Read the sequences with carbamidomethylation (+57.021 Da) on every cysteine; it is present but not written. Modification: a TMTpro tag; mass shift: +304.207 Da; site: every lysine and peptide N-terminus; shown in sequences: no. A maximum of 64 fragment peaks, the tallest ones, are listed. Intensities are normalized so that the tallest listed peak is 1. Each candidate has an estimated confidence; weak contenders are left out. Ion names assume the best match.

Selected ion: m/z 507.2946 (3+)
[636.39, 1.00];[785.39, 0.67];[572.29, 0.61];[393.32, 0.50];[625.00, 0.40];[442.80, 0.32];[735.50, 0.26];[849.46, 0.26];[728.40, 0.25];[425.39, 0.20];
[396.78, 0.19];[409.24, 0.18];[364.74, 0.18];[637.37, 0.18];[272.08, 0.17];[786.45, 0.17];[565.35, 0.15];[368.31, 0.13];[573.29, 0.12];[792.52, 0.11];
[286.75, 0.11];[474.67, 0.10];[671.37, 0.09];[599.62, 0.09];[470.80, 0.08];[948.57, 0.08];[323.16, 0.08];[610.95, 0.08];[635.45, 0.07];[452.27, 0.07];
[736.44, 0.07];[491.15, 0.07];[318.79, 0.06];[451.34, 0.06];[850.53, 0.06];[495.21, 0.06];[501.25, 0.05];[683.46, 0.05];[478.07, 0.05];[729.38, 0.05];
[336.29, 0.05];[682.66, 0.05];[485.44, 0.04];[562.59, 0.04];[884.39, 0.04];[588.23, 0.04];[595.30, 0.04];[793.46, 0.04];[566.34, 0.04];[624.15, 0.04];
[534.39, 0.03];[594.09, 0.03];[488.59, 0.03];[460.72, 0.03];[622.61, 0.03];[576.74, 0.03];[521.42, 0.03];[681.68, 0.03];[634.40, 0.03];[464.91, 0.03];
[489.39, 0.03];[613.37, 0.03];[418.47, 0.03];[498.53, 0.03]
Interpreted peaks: {"272.08": "y2", "409.24": "y3", "572.29": "y4", "286.75": "y4²⁺", "671.37": "y5", "336.29": "y5²⁺", "728.40": "y6", "364.74": "y6²⁺", "785.39": "y7", "393.32": "y7²⁺", "884.39": "y8", "442.80": "y8²⁺", "452.27": "b1", "565.35": "b2", "636.39": "b3", "735.50": "b4", "368.31": "b4²⁺", "792.52": "b5", "396.78": "b5²⁺", "849.46": "b6", "425.39": "b6²⁺", "948.57": "b7", "474.67": "b7²⁺", "625.00": "b9²⁺", "566.34": "b2 M+1", "573.29": "y4 M+1", "637.37": "b3 M+1", "729.38": "y6 M+1", "736.44": "b4 M+1", "786.45": "y7 M+1", "793.46": "b5 M+1", "850.53": "b6 M+1"}
Top candidate: FLAVGGVYHPR
Certainty: 99%
PTMs: only the fixed ones; Elemental formula: C66[13C]7H111N17[15N]2O16; Calculated mass: 1518.8632 Da; Mass error: -0.8 ppm; Cleavages seen: 9 of 10; Neutral mass: 1518.862 Da

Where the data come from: Organism of origin: Homo sapiens. Sample details: material: retina (macular punch inferior to fovea); mixed in multiplex: post-mortem interval 12 h and 18 h, 7 donors; fraction: high pH fraction 33% acetonitrile. The peptides result from digestion with trypsin. For these measurements the instrument was Orbitrap Eclipse and fragmentation was done by CID. Fragments were measured at unit resolution, so match them within 0.5 m/z.